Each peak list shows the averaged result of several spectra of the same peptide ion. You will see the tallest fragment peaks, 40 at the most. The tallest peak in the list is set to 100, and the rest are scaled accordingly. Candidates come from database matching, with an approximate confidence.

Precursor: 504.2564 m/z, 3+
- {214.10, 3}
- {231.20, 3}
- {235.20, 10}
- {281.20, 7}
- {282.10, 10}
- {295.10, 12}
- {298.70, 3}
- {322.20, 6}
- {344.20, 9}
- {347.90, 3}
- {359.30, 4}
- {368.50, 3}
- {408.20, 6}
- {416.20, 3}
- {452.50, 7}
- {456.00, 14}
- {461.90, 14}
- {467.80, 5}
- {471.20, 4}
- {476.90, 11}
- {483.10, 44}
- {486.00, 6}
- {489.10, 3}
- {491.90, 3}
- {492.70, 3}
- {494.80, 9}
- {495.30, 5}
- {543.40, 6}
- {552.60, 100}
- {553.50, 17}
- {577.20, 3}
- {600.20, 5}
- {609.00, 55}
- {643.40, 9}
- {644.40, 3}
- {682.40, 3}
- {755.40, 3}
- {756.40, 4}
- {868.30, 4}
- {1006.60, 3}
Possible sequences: {"M(+15.99)M(+15.99)LPSYLHFAIR": "confident"}
Elemental formula: C69H107N17O17S2
Matched intensity: 51%
Bond coverage: 7 of 11
From protein: Uncharacterized protein C11E3.10 (SPAC11E3.10, O13689)
Fragment assignments:
- {214.10, 3} ?
- {231.20, 3} ?
- {235.20, 10} ?
- {281.20, 7} ?
- {282.10, 10} ?
- {295.10, 12} b2
- {298.70, 3} ?
- {322.20, 6} y5^2
- {344.20, 9} ?
- {347.90, 3} ?
- {359.30, 4} y3
- {368.50, 3} ?
- {408.20, 6} b3
- {416.20, 3} ?
- {452.50, 7} ?
- {456.00, 14} ?
- {461.90, 14} ?
- {467.80, 5} ?
- {471.20, 4} ?
- {476.90, 11} ?
- {483.10, 44} ?
- {486.00, 6} ?
- {489.10, 3} ?
- {491.90, 3} ?
- {492.70, 3} ?
- {494.80, 9} ?
- {495.30, 5} ?
- {543.40, 6} y9-H2O^2
- {552.60, 100} y9^2
- {553.50, 17} ?
- {577.20, 3} ?
- {600.20, 5} ?
- {609.00, 55} y10^2
- {643.40, 9} y5
- {644.40, 3} y5 iso1
- {682.40, 3} y11^2
- {755.40, 3} b6
- {756.40, 4} y6
- {868.30, 4} b7
- {1006.60, 3} y8

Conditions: Source organism: Schizosaccharomyces pombe. Fragmentation was done with CID. Low-resolution MS/MS; allow 0.5 m/z on fragment masses.